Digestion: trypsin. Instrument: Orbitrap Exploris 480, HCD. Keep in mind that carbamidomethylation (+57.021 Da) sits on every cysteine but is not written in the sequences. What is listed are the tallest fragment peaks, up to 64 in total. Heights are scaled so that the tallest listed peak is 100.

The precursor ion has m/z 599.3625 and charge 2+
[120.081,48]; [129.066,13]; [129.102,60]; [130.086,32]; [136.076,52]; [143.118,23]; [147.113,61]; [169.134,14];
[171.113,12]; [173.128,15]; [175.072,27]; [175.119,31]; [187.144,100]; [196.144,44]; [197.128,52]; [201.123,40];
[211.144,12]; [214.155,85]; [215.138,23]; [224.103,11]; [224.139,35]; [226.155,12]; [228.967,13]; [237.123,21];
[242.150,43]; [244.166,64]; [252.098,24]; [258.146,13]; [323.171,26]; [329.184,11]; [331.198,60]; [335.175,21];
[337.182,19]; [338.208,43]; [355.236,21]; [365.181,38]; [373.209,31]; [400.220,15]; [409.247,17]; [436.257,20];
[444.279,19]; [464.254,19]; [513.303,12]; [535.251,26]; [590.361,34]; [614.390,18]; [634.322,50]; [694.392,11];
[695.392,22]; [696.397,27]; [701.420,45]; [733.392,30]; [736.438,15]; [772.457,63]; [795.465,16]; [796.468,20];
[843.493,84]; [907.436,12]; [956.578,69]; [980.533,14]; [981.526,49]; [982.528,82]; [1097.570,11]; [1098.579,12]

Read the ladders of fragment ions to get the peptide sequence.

The precursor ion at m/z 599.3625 carries charge 2+, so its neutral mass is 1196.710 Da.

y ladder, read from the C-terminal end, beginning with water plus a proton (19.018):
y1 147.113: +128.095 = K
y2 244.166: +97.053 = P
y3 331.198: +87.032 = S
y4 444.279: +113.081 = L/I
y6 614.390: +170.111 = a gap that may be A + V, or G + L/I (this step gives no order)
y7 701.420: +87.030 = S
y8 772.457: +71.037 = A
y9 843.493: +71.036 = A
y10 956.578: +113.085 = L/I
Delta mass, final y ion to intact peptide (MH+): 241.14 = a gap that may be L/I + Q (this step gives no order)

b series, read from the N-terminus, starting from a proton (1.007):
b2 242.150: +241.143 = a gap that may be L/I + Q (this step gives no order)
b3 355.236: +113.086 = L/I

The steps fix [241.143 Da]LAAS[170.111 Da]LSPK, where a mass stands for residues that they leave open. I and L are not distinguished.

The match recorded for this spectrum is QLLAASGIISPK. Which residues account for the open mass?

241.143: QL, 241.143 by calculation
170.111: GI, 170.106 by calculation
The whole peptide comes to 1196.713 Da, against 1196.710 measured.

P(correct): 99%
Labelled peaks: a2 214.16, y9 843.49, y10 956.58, y2 244.17, y8 772.46, y1 147.11, y1-H2O 129.10, y3 331.20, y7 701.42, b3-NH3 338.21, b2 242.15, b2-H2O 224.14, p-H2O++ 590.36, y1-NH3 130.09, b3 355.24, y4 444.28, y6 614.39, b4-NH3 409.25, b8-H2O 736.44, internal SGI 258.15, y2-H2O 226.16, internal ASGI 329.18